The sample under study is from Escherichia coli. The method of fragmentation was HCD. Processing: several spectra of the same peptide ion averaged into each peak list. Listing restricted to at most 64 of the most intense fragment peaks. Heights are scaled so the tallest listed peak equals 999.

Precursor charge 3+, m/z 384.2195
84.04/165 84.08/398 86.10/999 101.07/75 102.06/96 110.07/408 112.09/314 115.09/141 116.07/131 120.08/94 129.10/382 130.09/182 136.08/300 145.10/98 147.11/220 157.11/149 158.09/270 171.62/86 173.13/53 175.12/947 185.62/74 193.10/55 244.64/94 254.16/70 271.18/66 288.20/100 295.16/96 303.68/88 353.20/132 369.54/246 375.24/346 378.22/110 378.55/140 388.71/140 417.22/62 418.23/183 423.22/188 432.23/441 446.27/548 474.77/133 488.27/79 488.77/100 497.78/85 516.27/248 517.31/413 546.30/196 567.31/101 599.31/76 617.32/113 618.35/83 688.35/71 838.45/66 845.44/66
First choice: RRGYTAASIR (99%)
PTMs: none
Matched intensity: 61%
Cleavages seen: 9 of 9
From protein: Glutamine--tRNA ligase (glnS, P00962)
Position in protein: 299-308
Ions assigned: 86.10 is imm L/I; 112.09 is imm R-NH3; 136.08 is imm Y; 157.11 is b2++; 158.09 is y1-NH3; 175.12 is y1; 185.62 is b3++; 271.18 is y2-NH3; 288.20 is y2; 375.24 is y3; 378.22 is precursor-H2O+++; 378.55 is precursor-NH3+++; 388.71 is b7++; 423.22 is b8-H2O++; 432.23 is b8++; 446.27 is y4; 488.77 is b9++; 497.78 is y9++; 516.27 is b4-NH3; 517.31 is y5; 617.32 is b5-NH3; 618.35 is y6; 688.35 is b6-NH3; 838.45 is y8; 845.44 is b8-H2O